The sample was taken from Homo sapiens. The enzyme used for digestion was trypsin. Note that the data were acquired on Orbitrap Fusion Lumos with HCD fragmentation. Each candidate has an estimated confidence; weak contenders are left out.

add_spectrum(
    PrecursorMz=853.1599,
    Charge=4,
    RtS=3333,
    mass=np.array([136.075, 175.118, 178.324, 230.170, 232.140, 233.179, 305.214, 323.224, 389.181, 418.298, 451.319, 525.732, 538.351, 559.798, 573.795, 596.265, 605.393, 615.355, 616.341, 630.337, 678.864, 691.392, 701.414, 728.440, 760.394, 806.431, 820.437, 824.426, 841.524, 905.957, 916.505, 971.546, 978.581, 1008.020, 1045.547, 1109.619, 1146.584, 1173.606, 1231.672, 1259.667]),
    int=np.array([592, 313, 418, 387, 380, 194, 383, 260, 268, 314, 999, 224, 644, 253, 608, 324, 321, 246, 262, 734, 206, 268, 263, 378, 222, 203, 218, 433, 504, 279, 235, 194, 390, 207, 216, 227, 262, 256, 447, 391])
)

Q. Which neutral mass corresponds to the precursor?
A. That works out to 3408.610 Da: (m/z − 1.00728) × 4.

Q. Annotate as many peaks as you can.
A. y1 = 451.32, y2 = 538.35, y3 = 701.41, y5 = 916.51, y6 = 1045.55, b4 = 806.43, b7 = 1146.58, b7²⁺ = 573.80, b8 = 1259.67, b8²⁺ = 630.34, b9²⁺ = 678.86, b10²⁺ = 760.39, b11²⁺ = 824.43, b12²⁺ = 905.96, a8 = 1231.67, int PYQ = 389.18, imm(Y) = 136.08, cleaved tag = 305.21

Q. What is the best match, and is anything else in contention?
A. [TMTpro]-TREDGPWIPYQYYSGSC[Carbamidomethyl]ENTYSK[TMTpro] (very strong)

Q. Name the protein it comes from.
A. Laminin subunit gamma-1 (LAMC1, P11047), residues 166 to 188.

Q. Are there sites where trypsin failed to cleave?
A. The chain stayed uncut after R2, which makes 1.

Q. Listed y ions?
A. y1, y2, y3, y5 and y6.

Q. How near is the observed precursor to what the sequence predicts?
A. A theoretical m/z of 853.1627 puts the error at -3.3 ppm.